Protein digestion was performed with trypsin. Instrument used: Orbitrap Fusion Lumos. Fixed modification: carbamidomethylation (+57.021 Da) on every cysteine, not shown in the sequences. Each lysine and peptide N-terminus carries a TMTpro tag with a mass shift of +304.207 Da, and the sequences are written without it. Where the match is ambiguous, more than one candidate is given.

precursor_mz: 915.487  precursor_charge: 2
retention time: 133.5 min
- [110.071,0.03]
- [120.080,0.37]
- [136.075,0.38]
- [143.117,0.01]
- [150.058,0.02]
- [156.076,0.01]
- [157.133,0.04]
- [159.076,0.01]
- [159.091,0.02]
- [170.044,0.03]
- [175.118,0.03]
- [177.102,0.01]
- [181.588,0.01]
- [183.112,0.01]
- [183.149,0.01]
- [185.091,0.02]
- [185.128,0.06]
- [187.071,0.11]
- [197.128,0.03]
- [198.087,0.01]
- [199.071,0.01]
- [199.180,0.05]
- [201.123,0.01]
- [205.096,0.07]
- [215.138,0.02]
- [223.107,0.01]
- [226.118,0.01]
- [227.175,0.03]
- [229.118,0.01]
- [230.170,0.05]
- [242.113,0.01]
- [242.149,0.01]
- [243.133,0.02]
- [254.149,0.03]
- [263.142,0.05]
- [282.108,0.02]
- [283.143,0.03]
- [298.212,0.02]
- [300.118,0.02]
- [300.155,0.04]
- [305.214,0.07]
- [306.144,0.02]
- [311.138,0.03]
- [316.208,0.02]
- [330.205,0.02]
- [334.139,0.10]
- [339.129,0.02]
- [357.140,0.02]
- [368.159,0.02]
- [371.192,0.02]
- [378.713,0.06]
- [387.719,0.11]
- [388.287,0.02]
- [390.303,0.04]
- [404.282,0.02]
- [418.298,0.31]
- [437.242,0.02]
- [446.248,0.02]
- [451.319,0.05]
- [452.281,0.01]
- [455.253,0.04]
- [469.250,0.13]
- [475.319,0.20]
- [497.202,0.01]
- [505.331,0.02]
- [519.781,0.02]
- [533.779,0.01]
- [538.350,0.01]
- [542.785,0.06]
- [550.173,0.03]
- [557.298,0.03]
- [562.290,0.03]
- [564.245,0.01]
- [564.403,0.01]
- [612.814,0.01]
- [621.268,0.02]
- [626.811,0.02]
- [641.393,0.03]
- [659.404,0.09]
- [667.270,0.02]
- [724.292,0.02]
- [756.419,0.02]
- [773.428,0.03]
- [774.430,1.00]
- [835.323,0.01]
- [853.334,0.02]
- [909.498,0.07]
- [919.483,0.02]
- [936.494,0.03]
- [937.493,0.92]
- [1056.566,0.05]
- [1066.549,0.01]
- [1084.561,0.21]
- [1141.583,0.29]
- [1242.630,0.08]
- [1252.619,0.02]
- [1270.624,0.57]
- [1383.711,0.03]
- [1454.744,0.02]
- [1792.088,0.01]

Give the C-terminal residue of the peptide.
Methionine, symbol M.

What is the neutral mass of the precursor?
It comes to 1828.959 Da, via (m/z − 1.00728) × 2.

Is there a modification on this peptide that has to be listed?
No reportable modification.

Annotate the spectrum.
y1 +M 150.058, y2 +L 263.142, b1 +L 418.298, b2 +G 475.319, b4 +PS 659.404, b5 +D 774.430, b6 +Y 937.493, b7 +F 1084.561, b8 +G 1141.583, b9 +E 1270.624, b10 +I 1383.711, b11 +A 1454.744, b4-H2O 641.393, b5-H2O 756.419, b6-H2O 919.483, b7-H2O 1066.549, b9-H2O 1252.619, a1 390.303, a6 909.498, a7 1056.566, a9 1242.630, internal IA-CO 157.133, internal GE-CO 159.076, internal FG-CO 177.102, internal PS 185.091, internal IA 185.128, internal GE 187.071, internal LL-CO 199.180, internal FG 205.096, internal EI-CO 215.138, internal LL 227.175, internal GPS 242.113, internal EI 243.133, internal PSD-H2O 282.108, internal YF-CO 283.143, internal IAL 298.212, internal PSD 300.118, internal GEI 300.155, internal YF 311.138, internal FGE 334.139, internal GPSD 357.140, internal YFG 368.159, internal GEIA 371.192, internal YFGE 497.202, internal PSDYFG 667.270, F immonium 120.080, Y immonium 136.075, tag ion 305.214

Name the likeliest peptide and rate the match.
LGPSDYFGEIALLM
Est. probability: 99%
Runners-up: none in contention

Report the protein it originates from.
cAMP-dependent protein kinase type I-alpha regulatory subunit (Prkar1a, Q9DBC7), residues 318 to 331.

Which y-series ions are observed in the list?
y1 and y2.

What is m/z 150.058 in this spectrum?
The peak at m/z 150.058 comes from y1, that is, the last residue (M), charge 1+.